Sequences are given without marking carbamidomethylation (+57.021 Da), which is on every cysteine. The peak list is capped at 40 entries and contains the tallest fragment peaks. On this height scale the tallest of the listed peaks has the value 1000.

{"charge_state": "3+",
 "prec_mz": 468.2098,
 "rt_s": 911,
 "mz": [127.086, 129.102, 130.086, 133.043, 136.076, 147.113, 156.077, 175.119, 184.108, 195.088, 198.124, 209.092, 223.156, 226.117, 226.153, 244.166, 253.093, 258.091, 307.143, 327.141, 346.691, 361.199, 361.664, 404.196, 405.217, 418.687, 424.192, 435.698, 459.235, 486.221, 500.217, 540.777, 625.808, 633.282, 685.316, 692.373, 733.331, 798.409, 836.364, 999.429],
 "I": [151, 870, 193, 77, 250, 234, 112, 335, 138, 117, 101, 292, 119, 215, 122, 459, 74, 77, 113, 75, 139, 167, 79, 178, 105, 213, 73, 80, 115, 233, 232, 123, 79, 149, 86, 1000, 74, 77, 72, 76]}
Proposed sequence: HN(deam)RTPDNYPCK
Conf.: 0.98
Mass error: -1.4 ppm | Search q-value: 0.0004 | Source protein: Plasminogen (plg, A0A8C4EPU0) | Order taken from the database: R3-D6
What each peak is: 129.10 [y1-H2O], 130.09 [y1-NH3], 133.04 [Imm-C(cam)], 136.08 [Imm-Y], 147.11 [y1], 253.09 [b2], 307.14 [y2], 361.66 [b6^2], 404.20 [y3], 418.69 [b7^2], 500.22 [b8^2], 633.28 [y10^2], 836.36 [b7], 999.43 [b8]

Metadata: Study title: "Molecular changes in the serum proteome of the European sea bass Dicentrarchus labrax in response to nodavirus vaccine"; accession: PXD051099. Taxonomy: Dicentrarchus labrax. Serum proteins run briefly into SDS-PAGE, excised as a single band, trypsin digested; peptides separated by reverse-phase nanoLC (Vanquish Neo) and analysed label-free on an Orbitrap Exploris 480. Sample conditions: material: blood serum. Proteolytic enzyme: trypsin. Note that the instrument was Orbitrap Exploris 480.